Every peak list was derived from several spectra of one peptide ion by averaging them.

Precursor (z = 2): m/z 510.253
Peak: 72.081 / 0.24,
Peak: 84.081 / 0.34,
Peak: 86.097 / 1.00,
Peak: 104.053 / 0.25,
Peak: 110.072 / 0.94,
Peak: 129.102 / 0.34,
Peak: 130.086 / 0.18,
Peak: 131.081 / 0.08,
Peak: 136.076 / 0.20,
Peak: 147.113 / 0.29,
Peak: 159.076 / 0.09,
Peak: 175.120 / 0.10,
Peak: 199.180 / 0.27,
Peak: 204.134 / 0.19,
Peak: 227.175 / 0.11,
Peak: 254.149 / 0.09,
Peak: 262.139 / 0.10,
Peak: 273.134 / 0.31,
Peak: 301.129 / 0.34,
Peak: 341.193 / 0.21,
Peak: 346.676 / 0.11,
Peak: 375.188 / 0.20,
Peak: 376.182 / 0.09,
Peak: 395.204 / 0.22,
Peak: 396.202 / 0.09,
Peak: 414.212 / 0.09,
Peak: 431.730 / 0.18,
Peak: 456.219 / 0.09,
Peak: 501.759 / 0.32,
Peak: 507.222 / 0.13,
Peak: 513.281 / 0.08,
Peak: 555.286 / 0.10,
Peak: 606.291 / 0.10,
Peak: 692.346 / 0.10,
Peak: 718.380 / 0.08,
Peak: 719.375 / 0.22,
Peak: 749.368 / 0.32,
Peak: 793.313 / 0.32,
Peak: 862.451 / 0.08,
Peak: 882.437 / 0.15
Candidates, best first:
1. HYIVMNDK [firm, 99%]
Chemical formula: C45H70N12O13S; Calculated mass: 1018.4906 Da; Backbone bonds with an ion: 7 of 7; Protein match: Glutamate/gamma-aminobutyrate antiporter (gadC, P63235); Order taken from the database: none
Peak annotations:
| m/z | ion |
|---|---|
| 72.081 | imm(V) |
| 84.081 | imm(K-NH3) |
| 86.097 | imm(L/I) |
| 104.053 | imm(M) |
| 110.072 | imm(H) |
| 129.102 | y1-H2O+ |
| 130.086 | y1-NH3+ |
| 136.076 | imm(Y) |
| 147.113 | y1+ |
| 262.139 | y2+ |
| 273.134 | a2+ |
| 301.129 | b2+ |
| 376.182 | y3+ |
| 396.202 | b3-H2O+ |
| 414.212 | b3+ |
| 507.222 | y4+ |
| 513.281 | b4+ |
| 606.291 | y5+ |
| 719.375 | y6+ |
| 882.437 | y7+ |

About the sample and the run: Taxon: Escherichia coli. The fragments were produced by HCD.